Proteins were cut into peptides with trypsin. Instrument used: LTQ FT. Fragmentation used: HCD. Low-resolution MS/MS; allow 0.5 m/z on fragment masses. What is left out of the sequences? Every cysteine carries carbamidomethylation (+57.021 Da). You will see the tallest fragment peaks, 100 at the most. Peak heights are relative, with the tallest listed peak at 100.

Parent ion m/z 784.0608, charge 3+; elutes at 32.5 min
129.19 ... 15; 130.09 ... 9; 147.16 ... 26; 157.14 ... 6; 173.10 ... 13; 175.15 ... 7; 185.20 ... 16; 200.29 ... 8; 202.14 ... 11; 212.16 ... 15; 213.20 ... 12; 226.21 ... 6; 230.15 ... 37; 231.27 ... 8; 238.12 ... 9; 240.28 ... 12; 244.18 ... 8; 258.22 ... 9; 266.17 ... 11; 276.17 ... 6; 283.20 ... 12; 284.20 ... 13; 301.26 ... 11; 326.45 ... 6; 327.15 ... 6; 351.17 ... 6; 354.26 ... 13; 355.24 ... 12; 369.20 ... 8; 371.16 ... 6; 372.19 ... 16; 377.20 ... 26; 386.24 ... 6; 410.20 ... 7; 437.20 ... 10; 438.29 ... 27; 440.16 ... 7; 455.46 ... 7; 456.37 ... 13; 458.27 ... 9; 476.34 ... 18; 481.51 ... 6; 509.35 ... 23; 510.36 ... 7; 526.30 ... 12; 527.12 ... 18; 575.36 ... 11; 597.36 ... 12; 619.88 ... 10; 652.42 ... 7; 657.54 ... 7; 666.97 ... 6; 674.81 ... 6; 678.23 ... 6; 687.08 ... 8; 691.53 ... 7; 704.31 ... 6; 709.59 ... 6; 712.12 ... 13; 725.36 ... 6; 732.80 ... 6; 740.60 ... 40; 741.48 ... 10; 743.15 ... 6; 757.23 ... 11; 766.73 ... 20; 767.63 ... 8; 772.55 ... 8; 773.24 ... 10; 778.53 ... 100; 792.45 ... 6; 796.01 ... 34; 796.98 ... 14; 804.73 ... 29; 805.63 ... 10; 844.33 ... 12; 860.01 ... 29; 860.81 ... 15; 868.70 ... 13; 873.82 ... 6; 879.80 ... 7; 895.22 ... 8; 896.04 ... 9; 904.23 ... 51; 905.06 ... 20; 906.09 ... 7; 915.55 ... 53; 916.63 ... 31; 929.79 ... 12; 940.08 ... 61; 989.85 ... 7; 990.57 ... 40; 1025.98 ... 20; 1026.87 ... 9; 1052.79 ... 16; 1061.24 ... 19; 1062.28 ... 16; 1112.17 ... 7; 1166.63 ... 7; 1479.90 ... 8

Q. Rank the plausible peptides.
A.
#1 QTAATAAQQGGQANHPTAAVVTEK, 0.99

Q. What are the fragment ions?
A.
129.19 y1-H2O
147.16 y1
202.14 a2
212.16 b2-H2O
230.15 b2
258.22 y2-H2O
276.17 y2
283.20 b3-H2O
284.20 b3-NH3
301.26 b3
354.26 b4-H2O
372.19 b4
377.20 y3
458.27 y4-H2O or y9++
476.34 y4
526.30 b6-H2O
575.36 y5
597.36 b7-H2O
712.12 y14++
725.36 b8-H2O
740.60 y15++
804.73 y16++
868.70 y17++
904.23 y18++
915.55 y9
916.63 y9 iso1
1025.98 y21++
1061.24 y22++
1479.90 y15

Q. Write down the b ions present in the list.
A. b2, b3 and b4.

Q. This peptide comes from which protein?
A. Signal transducer and activator of transcription 3 (STAT3, P40763), residues 117 to 140.

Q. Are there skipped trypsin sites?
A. Missed sites: 0.

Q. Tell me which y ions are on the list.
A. y1, y2, y3, y4, y5, y9, y14, y15, y16, y17, y18, y21 and y22.